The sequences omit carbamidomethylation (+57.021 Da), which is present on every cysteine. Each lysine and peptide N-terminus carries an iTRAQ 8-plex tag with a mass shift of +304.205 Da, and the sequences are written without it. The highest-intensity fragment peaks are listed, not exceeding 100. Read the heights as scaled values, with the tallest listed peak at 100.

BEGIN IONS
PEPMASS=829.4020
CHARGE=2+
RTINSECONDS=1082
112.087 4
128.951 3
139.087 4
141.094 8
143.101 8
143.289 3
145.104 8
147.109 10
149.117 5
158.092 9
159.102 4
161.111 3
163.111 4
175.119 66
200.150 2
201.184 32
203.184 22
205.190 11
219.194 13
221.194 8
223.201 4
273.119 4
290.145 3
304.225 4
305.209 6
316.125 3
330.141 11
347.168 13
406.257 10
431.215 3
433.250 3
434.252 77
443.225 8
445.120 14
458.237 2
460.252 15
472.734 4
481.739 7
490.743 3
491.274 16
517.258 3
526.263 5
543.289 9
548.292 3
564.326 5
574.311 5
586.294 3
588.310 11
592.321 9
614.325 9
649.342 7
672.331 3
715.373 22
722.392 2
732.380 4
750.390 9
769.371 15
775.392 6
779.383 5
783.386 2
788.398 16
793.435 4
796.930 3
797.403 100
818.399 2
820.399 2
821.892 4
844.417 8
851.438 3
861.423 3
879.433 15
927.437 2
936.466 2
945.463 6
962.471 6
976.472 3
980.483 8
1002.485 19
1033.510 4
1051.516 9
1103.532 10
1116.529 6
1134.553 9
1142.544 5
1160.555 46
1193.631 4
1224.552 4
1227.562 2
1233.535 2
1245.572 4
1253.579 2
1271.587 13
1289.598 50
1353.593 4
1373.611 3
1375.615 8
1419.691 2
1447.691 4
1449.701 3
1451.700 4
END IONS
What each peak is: imm. R-NH3 at 112.087; y1-NH3 at 158.092; y1 at 175.119; y2-NH3 at 273.119; y2 at 290.145; whole tag at 305.209; y3-NH3 at 330.141; y3 at 347.168; a1 at 406.257; b1 at 434.252; y4-NH3 at 443.225; y4 at 460.252; b2 at 491.274; y5-CH4SO at 543.289; a3 at 564.326; b3-H2O at 574.311; b3 at 592.321; y6-CH4SO at 614.325; b4 at 649.342; y7-CH4SO at 715.373; a5 at 722.392; b5-H2O at 732.380; b5 at 750.390; precursor-CH4SO²⁺ at 797.403; precursor-H2O²⁺ at 820.399; y8-CH4SO at 844.417; a6 at 851.438; b6-H2O at 861.423; b6 at 879.433; y9-CH4SO at 945.463; b7-H2O at 962.471; b7 at 980.483; y10-CH4SO at 1002.485; b8-H2O at 1033.510; b8 at 1051.516; y11-CH4SO at 1103.532; b9-CH4SO at 1134.553; y12-CH4SO at 1160.555; y12 at 1224.552; b12-CH4SO at 1419.691
Plausible peptides:
1) EGTGTETAM[Oxidation]IGDR (99%)
Modifications: oxidation on M9 | Elemental formula: C59[13C]7H112N19[15N]O27S | Mass error: -2.2 ppm | Protein match: Peptidyl-prolyl cis-trans isomerase FKBP4 (Fkbp4, Q9QVC8) | Residues: 40-52 | Precursor neutral mass: 1656.789 Da

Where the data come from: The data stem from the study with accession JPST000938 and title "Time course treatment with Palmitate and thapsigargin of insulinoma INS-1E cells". organism=Rattus rattus. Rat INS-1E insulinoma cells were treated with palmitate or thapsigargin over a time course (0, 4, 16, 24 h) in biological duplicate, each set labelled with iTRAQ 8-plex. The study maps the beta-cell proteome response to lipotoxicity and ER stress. The sample: material: INS-1E insulinoma cells; strain: INS-1E. Cleavage enzyme: trypsin. MS2 spectra: HCD, acquired on LTQ Orbitrap Velos.